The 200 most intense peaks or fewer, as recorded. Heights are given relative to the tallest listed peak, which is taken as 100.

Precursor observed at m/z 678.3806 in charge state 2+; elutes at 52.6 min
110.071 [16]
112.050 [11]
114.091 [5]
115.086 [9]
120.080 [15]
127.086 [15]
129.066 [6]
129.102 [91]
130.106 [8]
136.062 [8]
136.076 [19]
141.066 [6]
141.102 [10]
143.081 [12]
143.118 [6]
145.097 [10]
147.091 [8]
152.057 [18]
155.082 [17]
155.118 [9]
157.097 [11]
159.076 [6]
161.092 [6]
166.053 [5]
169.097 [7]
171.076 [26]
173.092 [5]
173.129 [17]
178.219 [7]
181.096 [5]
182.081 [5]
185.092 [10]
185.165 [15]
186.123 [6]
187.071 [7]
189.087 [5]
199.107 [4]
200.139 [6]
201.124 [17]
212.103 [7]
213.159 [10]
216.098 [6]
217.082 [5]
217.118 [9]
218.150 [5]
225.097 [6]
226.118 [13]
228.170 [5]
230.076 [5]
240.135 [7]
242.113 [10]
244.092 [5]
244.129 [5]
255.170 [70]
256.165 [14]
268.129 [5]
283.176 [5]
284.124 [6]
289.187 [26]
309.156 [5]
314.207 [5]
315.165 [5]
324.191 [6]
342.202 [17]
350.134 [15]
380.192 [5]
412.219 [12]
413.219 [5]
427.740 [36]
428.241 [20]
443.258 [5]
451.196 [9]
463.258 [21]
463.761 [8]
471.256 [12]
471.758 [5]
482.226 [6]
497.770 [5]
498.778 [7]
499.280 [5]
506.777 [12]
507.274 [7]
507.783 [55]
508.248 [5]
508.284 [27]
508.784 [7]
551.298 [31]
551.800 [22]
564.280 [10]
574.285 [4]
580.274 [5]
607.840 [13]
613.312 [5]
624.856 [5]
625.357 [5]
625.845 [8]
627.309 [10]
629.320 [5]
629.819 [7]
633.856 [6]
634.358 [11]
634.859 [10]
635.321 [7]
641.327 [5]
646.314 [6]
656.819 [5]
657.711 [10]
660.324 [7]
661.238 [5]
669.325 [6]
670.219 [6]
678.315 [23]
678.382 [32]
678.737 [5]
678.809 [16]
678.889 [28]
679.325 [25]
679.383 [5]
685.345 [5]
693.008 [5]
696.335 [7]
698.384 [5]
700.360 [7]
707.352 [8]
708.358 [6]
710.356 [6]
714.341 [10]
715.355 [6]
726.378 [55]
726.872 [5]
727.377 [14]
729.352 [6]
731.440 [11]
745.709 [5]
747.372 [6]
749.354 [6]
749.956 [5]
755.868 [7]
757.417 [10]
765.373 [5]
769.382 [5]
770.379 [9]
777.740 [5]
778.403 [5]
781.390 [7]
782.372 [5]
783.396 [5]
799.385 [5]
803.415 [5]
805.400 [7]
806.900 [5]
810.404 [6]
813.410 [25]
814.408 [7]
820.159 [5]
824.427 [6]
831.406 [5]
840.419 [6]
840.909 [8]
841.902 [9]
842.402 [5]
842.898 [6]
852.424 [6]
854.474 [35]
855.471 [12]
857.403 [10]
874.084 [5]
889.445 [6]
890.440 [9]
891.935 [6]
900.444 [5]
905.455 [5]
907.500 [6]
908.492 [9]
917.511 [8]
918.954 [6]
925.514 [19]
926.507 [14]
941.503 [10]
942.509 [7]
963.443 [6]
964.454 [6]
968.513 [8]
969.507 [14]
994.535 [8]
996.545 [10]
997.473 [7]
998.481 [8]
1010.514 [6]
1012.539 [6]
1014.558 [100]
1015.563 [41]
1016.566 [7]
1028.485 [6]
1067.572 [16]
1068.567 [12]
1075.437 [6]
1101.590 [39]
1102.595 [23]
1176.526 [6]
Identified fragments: {"114.091": "a1", "143.081": "y2-H2O", "161.092": "y2", "255.170": "b2", "284.124": "int(PAD)", "289.187": "y3", "314.207": "a3", "315.165": "int(ADK)", "324.191": "b3-H2O", "342.202": "b3", "412.219": "int(PADK)", "413.219": "int(PADK)+i", "443.258": "int(KTNV)", "498.778": "y10-H2O(2+)", "499.280": "y10-H2O(2+)+i", "507.783": "y10(2+)", "508.284": "y10(2+)+i", "508.784": "y10(2+)+2i", "551.298": "y11(2+)", "551.800": "y11(2+)+i", "607.840": "y12(2+)", "624.856": "b12-H2O(2+)", "625.357": "b12-H2O(2+)+i", "627.309": "int(PADKTN)", "633.856": "b12(2+)", "678.382": "prec(2+)", "678.889": "prec(2+)+i", "731.440": "y7", "917.511": "y9", "968.513": "b9", "996.545": "y10-H2O", "1014.558": "y10", "1015.563": "y10+i", "1016.566": "y10+2i", "1067.572": "b10", "1068.567": "b10+i", "1101.590": "y11", "1102.595": "y11+i"}
Assignment: [Acetyl]-VLSPADKTNVKAA
Assignment confidence: near certain
Modifications: acetylation on the N-terminus
Elemental formula: C59H102N16O20
Matched intensity: 32%
Bond coverage: 9 of 12
Protein match: Hemoglobin subunit alpha (HBA1, P69905)
Precursor neutral mass: 1354.747 Da
Order not fixed by the main ion series: A5-D6, K7-N9

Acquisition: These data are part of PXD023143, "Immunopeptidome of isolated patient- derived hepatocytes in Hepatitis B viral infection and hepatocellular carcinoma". The sample is from Homo sapiens. Experimental condition: extract: HLA-I bound peptides (immunoprecipitation). Was there a digestion step? No, the peptides were measured without protease treatment. The measurements used Orbitrap Fusion Lumos as the mass spectrometer and HCD for fragmentation.